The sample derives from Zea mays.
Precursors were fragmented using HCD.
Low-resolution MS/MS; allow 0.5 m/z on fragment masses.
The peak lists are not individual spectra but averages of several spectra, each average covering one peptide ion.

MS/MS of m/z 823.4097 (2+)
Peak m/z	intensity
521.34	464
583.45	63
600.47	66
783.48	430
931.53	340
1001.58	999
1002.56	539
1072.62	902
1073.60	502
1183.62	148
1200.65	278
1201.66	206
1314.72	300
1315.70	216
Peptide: FALNQAAFFDQFAR
Conf.: fairly confident
Runners-up: -
Formula: C78H108N20O20; Share of listed intensity explained: 91%; Backbone bonds with an ion: 6 of 13
Labelled peaks:
mz,ion
521.34,y4
783.48,y6
1001.58,y8
1002.56,y8+i
1072.62,y9
1073.60,y9+i
1183.62,y10-NH3
1200.65,y10
1201.66,y10+i
1314.72,y11
1315.70,y11+i